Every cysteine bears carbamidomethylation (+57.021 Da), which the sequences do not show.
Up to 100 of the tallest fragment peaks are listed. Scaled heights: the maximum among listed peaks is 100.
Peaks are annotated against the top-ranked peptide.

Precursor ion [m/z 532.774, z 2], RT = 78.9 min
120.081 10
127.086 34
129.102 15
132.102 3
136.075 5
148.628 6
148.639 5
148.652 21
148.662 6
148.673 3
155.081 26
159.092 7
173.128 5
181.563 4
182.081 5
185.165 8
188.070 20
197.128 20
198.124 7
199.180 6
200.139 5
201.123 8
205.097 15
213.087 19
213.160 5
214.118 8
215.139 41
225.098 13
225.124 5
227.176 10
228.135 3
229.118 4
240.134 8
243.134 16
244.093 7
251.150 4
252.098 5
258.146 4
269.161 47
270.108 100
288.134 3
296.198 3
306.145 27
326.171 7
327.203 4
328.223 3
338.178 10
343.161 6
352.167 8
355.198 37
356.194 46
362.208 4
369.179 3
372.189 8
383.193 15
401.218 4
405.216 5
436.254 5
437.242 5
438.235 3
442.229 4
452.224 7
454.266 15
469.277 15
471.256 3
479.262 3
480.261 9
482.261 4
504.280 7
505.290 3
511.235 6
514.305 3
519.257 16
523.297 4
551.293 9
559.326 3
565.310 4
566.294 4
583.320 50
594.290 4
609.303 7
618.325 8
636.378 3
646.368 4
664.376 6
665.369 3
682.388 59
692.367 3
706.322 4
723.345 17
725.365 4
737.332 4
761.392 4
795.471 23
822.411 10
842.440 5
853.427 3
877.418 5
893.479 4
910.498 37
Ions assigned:
y1 +W: 205.097
y2 +F: 352.167
y3 +K: 480.261
y4 +E: 609.303
y5 +N: 723.345
y6 +V: 822.411
b2 +EL: 243.134
y5-NH3: 706.322
b2-H2O: 225.124
b4-H2O: 438.235
b7-H2O: 842.440
a2: 215.139
Imm-F: 120.081
Imm-W: 159.092
Best hit: ELVNEKFW (prob. 0.90)
Molecular formula: C51H73N11O14 | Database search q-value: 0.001 | Protein: E3 ubiquitin-protein ligase RING1 (RING1, Q06587) | Position in protein: 382-389 | Taxon: Homo sapiens
Likely co-fragmented peptide: GPDLVNISHL (2+), giving y1 132.102, b2 155.081, y2 269.161, b3 270.108, y3 356.194, b4 383.193, y4 469.277, b5 482.261, y5 583.320, y6 682.388, y7 795.471, y8 910.498

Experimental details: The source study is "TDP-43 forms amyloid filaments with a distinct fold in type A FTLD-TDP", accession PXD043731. Origin (species): Homo sapiens. Digestion was done with chymotrypsin. Instrument used: Orbitrap Eclipse. Fragmentation used: HCD.